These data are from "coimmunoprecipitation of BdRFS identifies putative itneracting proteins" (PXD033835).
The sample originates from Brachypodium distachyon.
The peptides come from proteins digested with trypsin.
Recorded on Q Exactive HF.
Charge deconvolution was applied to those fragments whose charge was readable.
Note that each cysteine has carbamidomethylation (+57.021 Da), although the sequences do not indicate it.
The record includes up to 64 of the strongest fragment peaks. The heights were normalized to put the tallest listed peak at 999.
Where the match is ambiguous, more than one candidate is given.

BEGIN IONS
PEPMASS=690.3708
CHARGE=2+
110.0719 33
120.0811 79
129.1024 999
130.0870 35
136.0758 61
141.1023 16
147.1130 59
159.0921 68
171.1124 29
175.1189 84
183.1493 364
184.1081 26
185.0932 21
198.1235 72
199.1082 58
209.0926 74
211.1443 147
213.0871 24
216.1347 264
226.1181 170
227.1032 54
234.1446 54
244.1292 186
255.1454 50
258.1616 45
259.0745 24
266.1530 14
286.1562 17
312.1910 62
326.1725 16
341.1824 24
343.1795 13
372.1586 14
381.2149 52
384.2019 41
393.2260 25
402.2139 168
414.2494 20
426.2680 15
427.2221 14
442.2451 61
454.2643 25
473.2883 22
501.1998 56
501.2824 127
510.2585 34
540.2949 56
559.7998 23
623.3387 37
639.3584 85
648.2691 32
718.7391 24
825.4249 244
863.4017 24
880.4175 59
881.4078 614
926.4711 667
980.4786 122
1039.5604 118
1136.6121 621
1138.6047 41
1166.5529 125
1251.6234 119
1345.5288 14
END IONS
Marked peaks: y1 at 175.1189, y3 at 393.2260, y4 at 540.2949, y5 at 639.3584, y7 at 825.4249, y8 at 926.4711, y9 at 1039.5604, y10 at 1136.6121, y11 at 1251.6234, b2 at 244.1292, b3 at 341.1824, b4 at 454.2643, y10-H2O^2 at 559.7998, b2-H2O at 226.1181, b2-NH3 at 227.1032, a2 at 216.1347, a4 at 426.2680, int PI-CO at 183.1493, int DP-CO at 185.0932, int PI at 211.1443, int DP at 213.0871, int PIT at 312.1910, int DPI at 326.1725, int DPIT at 427.2221, imm F at 120.0811
First choice: KDPITGEVFAFR (very high)
Precursor mass error: +1.8 ppm
Protein's organism: Brachypodium distachyon
Order not shown by the fragments: G6-E7, A10-F11